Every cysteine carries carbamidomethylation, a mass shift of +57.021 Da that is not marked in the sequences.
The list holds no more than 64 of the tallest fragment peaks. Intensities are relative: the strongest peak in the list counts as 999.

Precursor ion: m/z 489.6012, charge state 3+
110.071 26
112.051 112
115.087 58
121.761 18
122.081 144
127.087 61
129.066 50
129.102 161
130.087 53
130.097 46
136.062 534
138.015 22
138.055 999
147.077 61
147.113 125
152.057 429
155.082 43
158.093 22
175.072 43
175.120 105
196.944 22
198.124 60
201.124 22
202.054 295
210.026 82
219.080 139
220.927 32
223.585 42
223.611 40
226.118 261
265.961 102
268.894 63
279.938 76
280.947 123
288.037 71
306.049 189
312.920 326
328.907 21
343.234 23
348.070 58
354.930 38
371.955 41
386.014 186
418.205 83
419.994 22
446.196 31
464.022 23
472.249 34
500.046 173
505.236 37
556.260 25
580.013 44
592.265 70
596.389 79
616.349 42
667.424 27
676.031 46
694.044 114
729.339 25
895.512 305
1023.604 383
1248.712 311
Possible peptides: {"AM(+15.99)PQKGGNAPRPVK": 0.99}
Modified residues: oxidation on M2 | Theoretical neutral mass: 1465.7824 Da | Error: -0.4 ppm | Species: Saccharomyces cerevisiae | Order taken from the database: A1-M2, P3-Q4, G6-N8, P10-R11, P12-V13
Assigned peaks: 129.102 = y1-H2O+, 130.087 = y1-NH3+, 147.113 = y1+, 155.082 = b2-CH4SO+, 219.080 = b2+, 343.234 = y3+, 596.389 = y5+, 616.349 = y12-NH3++, 667.424 = y6+, 895.512 = y9+, 1023.604 = y10+, 1248.712 = y12+

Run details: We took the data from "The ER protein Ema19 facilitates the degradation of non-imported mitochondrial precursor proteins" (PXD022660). The study's record names Chlamydomonas reinhardtii and Saccharomyces cerevisiae. The study asks how the ER membrane protein Ema19 affects the fate of mitochondrial precursor proteins that fail to be imported in yeast. Conditions of this sample: material: cell lysate; medium: full medium with 2% glucose; extract: GFP-Trap co-immunoprecipitation, on-bead tryptic digest. Enzyme: trypsin. Measured on Q Exactive HF. The software merged each recognised isotope cluster into one peak at charge 1.